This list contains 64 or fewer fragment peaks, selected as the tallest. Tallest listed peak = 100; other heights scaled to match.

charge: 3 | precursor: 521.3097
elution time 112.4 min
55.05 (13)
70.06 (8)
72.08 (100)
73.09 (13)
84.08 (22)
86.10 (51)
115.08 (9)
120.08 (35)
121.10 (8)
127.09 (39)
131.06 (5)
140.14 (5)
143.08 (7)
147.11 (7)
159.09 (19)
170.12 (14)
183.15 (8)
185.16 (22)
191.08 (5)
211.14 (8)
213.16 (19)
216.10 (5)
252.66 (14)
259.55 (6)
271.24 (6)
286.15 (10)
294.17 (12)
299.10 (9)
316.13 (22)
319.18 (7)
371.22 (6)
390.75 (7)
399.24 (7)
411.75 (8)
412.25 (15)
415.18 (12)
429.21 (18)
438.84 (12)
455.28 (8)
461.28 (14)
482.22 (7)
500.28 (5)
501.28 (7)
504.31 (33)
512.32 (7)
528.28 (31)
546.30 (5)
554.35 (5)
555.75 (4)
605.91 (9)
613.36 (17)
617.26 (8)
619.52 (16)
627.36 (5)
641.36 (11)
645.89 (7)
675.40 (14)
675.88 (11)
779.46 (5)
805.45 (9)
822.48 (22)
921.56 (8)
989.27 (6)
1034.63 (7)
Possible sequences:
1. LVWELVFK[Carbamyl]PLFK: very likely, 90%
Modified residues: carbamylation on K8
Mass error: +0.3 ppm
Matched intensity: 61%
Bonds covered: 7 of 11
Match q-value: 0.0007
Protein: glutathione transferase (L484_009076, W9QLQ7)
Protein positions: 159-170
Residues whose order the peaks leave open: L1-V2, F7-K8, P9-F11
Peak labels: immonium P = 70.06 | immonium V = 72.08 | immonium V isotope = 73.09 | immonium K-NH3 = 84.08 | immonium L/I = 86.10 | immonium F = 120.08 | y1 = 147.11 | immonium W = 159.09 | a2 = 185.16 | b2 = 213.16 | y4(2+) = 252.66 | int. VW = 286.15 | int. WE = 316.13 | b3 = 399.24 | y6(2+) = 411.75 | int. WEL = 429.21 | y7(2+) = 461.28 | a4 = 500.28 | y4 = 504.31 | b4 = 528.28 | a5 = 613.36 | b5 = 641.36 | y6-NH3 = 805.45 | y6 = 822.48 | y7 = 921.56 | y8 = 1034.63

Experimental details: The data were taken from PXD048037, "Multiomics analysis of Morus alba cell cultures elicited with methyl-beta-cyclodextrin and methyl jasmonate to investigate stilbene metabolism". The sample derives from Morus alba. Experimental condition: material: suspension culture cells; extract: total protein, phenol extraction, tryptic digest. For digestion, trypsin was used. Spectra from 6550 iFunnel Q-TOF LC/MS, fragmentation method CID.